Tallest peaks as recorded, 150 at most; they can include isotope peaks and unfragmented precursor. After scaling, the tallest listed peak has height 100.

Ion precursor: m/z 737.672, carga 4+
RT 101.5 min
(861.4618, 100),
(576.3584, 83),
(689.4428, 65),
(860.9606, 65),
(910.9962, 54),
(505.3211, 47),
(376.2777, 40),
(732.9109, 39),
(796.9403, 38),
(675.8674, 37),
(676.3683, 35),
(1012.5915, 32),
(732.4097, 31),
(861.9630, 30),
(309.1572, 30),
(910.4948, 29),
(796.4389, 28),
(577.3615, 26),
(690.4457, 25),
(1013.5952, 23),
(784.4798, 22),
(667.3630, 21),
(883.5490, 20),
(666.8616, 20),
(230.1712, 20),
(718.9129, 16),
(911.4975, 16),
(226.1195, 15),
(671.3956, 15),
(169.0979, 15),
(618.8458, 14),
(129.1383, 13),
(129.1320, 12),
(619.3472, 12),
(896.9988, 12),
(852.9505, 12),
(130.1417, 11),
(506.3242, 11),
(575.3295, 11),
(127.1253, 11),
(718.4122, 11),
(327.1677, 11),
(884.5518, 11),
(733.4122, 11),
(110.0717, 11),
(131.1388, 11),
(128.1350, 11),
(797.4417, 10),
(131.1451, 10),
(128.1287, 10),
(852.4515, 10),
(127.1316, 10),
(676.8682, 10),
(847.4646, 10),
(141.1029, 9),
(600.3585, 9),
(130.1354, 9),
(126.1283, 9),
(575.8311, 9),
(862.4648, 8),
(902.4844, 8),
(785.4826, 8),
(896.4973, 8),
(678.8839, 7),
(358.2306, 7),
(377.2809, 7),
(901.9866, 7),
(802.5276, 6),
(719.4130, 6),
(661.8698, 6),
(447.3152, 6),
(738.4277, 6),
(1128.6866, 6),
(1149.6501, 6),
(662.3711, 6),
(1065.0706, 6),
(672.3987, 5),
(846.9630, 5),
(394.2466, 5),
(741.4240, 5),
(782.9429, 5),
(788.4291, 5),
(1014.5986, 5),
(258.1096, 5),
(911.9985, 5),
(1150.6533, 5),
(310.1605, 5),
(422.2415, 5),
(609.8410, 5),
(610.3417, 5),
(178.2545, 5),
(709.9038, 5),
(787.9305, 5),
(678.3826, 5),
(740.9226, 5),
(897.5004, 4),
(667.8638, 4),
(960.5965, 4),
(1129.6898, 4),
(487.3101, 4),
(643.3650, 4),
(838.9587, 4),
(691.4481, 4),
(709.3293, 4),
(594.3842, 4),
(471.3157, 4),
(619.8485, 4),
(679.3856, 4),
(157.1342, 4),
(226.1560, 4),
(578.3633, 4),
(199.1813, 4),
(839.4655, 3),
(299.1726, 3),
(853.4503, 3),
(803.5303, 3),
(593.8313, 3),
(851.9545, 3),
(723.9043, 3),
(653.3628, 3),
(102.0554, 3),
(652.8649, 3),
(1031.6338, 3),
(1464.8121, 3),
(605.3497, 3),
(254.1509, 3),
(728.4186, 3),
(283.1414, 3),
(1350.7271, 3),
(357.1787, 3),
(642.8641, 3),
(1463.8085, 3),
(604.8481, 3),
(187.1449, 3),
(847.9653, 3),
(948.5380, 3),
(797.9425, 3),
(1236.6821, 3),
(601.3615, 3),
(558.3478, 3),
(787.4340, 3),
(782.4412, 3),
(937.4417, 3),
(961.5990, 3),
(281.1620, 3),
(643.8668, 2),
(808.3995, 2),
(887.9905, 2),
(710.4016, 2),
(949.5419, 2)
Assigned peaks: 102.0554 = imm E | 110.0717 = imm H | 126.1283 = reporter ion | 127.1253 = reporter ion | 127.1316 = reporter ion | 128.1287 = reporter ion | 128.1350 = reporter ion | 129.1320 = reporter ion | 129.1383 = reporter ion | 130.1354 = reporter ion | 130.1417 = reporter ion | 131.1388 = reporter ion | 131.1451 = reporter ion | 141.1029 = PA-CO internal | 169.0979 = PA internal | 226.1195 = PAG internal | 230.1712 = tag ion | 258.1096 = QE internal | 327.1677 = PAGT internal | 357.1787 = QEV internal | 358.2306 = b1 | 376.2777 = y1 | 377.2809 = y1 isotope | 471.3157 = b2 | 487.3101 = y2-H2O | 505.3211 = y2 | 506.3242 = y2 isotope | 558.3478 = y3-H2O | 575.3295 = b8++ | 575.8311 = b8++ isotope | 576.3584 = y3 | 577.3615 = y3 isotope | 578.3633 = y3 2nd isotope | 600.3585 = b3 | 601.3615 = b3 isotope | 609.8410 = b9-H2O++ | 610.3417 = b9-H2O++ isotope | 618.8458 = b9++ | 619.3472 = b9++ isotope | 619.8485 = b9++ 2nd isotope | 666.8616 = b10-H2O++ | 667.3630 = b10-H2O++ isotope | 667.8638 = b10-H2O++ 2nd isotope | 671.3956 = b4 | 672.3987 = b4 isotope | 675.8674 = b10++ | 676.3683 = b10++ isotope | 676.8682 = b10++ 2nd isotope | 689.4428 = y4 | 690.4457 = y4 isotope | 691.4481 = y4 2nd isotope | 732.4097 = b11++ | 732.9109 = b11++ isotope | 733.4122 = b11++ 2nd isotope | 784.4798 = b5 | 785.4826 = b5 isotope | 787.4340 = b12-H2O++ | 787.9305 = b12-NH3++ | 788.4291 = b12-NH3++ isotope | 796.4389 = b12++ | 796.9403 = b12++ isotope | 797.4417 = b12++ 2nd isotope | 797.9425 = b12++ 3rd isotope | 802.5276 = y5 | 803.5303 = y5 isotope | 851.9545 = b13-H2O++ | 852.4515 = b13-NH3++ | 852.9505 = b13-NH3++ isotope | 853.4503 = b13-NH3++ 2nd isotope | 860.9606 = b13++ | 861.4618 = b13++ isotope | 861.9630 = b13++ 2nd isotope | 862.4648 = b13++ 3rd isotope | 883.5490 = b6 | 884.5518 = b6 isotope | 901.9866 = b14-NH3++ | 902.4844 = b14-NH3++ isotope | 910.4948 = b14++ | 910.9962 = b14++ isotope | 911.4975 = b14++ 2nd isotope | 911.9985 = b14++ 3rd isotope | 960.5965 = y7 | 961.5990 = y7 isotope | 1012.5915 = b7 | 1013.5952 = b7 isotope | 1014.5986 = b7 2nd isotope | 1031.6338 = y8 | 1065.0706 = b18-NH3++ | 1128.6866 = y9 | 1129.6898 = y9 isotope | 1149.6501 = b8 | 1150.6533 = b8 isotope | 1236.6821 = b9 | 1350.7271 = b10 | 1463.8085 = b11 | 1464.8121 = b11 isotope
Assignment: (+229.16)-QIEALVEHSNIQEVPAGTIIAEK(+229.16)
Conf.: 0.99
Alternative assignments: none close
PTMs: a TMT 6/10/11-plex tag on the N-terminus and a TMT 6/10/11-plex tag on K23
Share of listed intensity explained: 84%
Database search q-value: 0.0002
Protein: Transcriptional regulator, Crp/Fnr family (Dhaf_1507, B8FP34)
Species: Desulfitobacterium hafniense
Observed mass: 2946.659 Da
Residues whose order the peaks leave open: G17-T18

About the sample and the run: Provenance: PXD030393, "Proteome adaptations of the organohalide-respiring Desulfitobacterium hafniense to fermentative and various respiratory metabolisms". The biological material was derived from Desulfitobacterium hafniense DCB-2. The sample: strain: DCB-2; material: cells; extract: OFF-Gel peptide fraction; fraction: 02. For digestion, trypsin was used. Data were collected with HCD fragmentation on Orbitrap Fusion Lumos.